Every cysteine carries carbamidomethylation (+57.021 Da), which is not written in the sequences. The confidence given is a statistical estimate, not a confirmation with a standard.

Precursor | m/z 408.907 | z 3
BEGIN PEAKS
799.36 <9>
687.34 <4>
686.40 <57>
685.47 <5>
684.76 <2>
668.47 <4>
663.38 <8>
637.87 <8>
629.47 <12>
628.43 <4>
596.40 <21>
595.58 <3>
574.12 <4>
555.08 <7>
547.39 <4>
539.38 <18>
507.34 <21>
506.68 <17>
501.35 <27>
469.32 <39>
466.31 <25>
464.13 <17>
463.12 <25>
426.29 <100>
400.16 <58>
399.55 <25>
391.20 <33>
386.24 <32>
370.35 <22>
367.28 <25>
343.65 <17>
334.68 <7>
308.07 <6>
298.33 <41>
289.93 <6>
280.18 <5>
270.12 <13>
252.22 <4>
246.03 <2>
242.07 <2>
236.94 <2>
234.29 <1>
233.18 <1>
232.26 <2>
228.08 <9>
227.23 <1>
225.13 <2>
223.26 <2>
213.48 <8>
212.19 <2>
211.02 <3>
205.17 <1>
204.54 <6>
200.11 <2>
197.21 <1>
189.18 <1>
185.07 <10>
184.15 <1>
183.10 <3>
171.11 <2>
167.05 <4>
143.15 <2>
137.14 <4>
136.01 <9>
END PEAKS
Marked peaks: y(1) = 185.07 | y(2) = 298.33 | y(3) = 426.29 | y(4) = 539.38 | y(4)++ = 270.12 | y(5) = 596.40 | b(4) = 466.31 | b(5) = 629.47 | b(6) = 686.40 | b(6)++ = 343.65 | b(7) = 799.36 | b(7)++ = 400.16 | y(1)-H2O = 167.05 | y(2)-H2O = 280.18 | b(6)-H2O = 668.47 | b(6)-H2O++ = 334.68 | b(7)-H2O++ = 391.20 | imm. Y = 136.01 | b(6) isotope = 687.34
ID: K[+8.0142]LSEYGLQLR[+10.0083] - 0.99
Matched intensity: 55%
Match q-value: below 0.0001
Source protein: Small ribosomal subunit protein uS4 (rpsD, A6QHQ3)
Residues: 43-52
Species: Staphylococcus aureus
Observed mass: 1223.699 Da

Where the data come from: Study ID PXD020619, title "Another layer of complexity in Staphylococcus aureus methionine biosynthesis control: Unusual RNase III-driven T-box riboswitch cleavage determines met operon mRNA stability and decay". The analysed material came from Staphylococcus aureus subsp. aureus str. Newman. The sample: strain: Newman; material: cells; medium: chemically defined medium without methionine; treatment: methionine addition after methionine deprivation; dose: 10 mM methionine. Digestion of the proteins employed trypsin. The fragment scans are low resolution (about ±0.5 m/z).